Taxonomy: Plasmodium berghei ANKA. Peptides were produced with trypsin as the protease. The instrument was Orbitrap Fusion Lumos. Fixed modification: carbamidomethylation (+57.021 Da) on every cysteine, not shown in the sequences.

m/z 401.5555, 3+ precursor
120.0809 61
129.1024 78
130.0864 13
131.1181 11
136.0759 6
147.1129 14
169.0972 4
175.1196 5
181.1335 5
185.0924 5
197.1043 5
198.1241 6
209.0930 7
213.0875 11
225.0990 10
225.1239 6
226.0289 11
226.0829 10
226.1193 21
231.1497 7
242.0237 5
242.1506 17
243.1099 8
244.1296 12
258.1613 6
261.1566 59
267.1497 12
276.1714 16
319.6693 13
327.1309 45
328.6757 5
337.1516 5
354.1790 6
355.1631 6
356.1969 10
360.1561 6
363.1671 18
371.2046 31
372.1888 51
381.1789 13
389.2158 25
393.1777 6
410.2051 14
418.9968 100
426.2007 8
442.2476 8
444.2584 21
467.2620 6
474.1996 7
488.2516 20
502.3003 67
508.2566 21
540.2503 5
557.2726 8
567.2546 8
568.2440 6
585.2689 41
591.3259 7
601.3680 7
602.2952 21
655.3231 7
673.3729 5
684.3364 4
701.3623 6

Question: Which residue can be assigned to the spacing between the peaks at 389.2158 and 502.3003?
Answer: Subtraction gives 113.0845, which matches the residue mass of leucine or isoleucine (L/I) (113.0841).

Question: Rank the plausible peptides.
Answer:
* KFPDNVLQNK, confident, 99%

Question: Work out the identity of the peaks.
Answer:
120.0809  imm. F
129.1024  y1-H2O
130.0864  y1-NH3
147.1129  y1
185.0924  internal PD-CO
213.0875  internal PD
242.1506  internal LQ
243.1099  internal QN
244.1296  y2-NH3
258.1613  b2-H2O
261.1566  y2
276.1714  b2
327.1309  internal PDN
356.1969  b3-NH3
360.1561  internal FPD
371.2046  y3-H2O
372.1888  y3-NH3
389.2158  y3
426.2007  internal PDNV
474.1996  internal FPDN
488.2516  b4
502.3003  y4
585.2689  b5-NH3
601.3680  y5
602.2952  b5
673.3729  a6
684.3364  b6-NH3
701.3623  b6

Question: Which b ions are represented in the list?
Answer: b2, b4, b5 and b6.

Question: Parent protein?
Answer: HTH OST-type domain-containing protein (PBANKA_1115200, A0A509AM20), residues 1054 to 1063.

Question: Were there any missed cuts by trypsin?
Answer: 1, C-terminal to K1.